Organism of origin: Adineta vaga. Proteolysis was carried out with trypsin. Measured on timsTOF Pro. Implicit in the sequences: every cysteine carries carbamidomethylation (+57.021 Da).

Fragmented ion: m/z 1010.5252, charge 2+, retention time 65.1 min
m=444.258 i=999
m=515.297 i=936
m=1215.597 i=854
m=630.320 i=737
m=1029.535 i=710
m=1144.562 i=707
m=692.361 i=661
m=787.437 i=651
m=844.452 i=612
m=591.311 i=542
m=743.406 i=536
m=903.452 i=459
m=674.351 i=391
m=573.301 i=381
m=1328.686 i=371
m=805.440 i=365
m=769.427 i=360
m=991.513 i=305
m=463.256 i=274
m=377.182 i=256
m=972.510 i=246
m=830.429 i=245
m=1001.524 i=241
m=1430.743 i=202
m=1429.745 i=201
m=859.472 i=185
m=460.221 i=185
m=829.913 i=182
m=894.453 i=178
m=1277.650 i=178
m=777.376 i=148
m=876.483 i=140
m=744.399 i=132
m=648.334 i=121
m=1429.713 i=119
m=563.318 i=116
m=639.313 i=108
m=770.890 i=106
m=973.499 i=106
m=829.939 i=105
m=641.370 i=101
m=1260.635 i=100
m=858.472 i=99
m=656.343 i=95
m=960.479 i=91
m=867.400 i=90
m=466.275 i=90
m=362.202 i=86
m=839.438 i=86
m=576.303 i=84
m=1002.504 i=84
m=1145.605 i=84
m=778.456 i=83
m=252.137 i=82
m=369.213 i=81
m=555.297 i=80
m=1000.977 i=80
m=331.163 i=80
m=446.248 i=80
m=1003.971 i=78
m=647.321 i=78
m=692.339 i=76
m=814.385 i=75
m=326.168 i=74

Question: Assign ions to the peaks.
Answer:
* 444.258 = y4
* 515.297 = y5 +A
* 630.320 = y6 +D
* 743.406 = y7 +L
* 844.452 = y8 +T
* 1429.745 = y14
* 829.939 = y16(2+) +TQ
* 362.202 = b3 +TIF
* 463.256 = b4 +T
* 591.311 = b5 +Q
* 692.361 = b6 +T
* 805.440 = b7 +L
* 876.483 = b8 +A
* 991.513 = b9 +D
* 656.343 = y13-NH3(2+)
* 770.890 = y15-NH3(2+)
* 894.453 = y17-H2O(2+)
* 573.301 = b5-H2O
* 674.351 = b6-H2O
* 787.437 = b7-H2O
* 858.472 = b8-H2O
* 973.499 = b9-H2O
* 1260.635 = b12-NH3
* 744.399 = b14-H2O(2+)
* 563.318 = a5
* 1001.524 = prec-H2O(2+)
* 331.163 = internal TQT
* 377.182 = internal FTQ
* 1430.743 = y14 iso1

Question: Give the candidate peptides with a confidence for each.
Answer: TIFTQTLADGKTLDAPTAR [90%]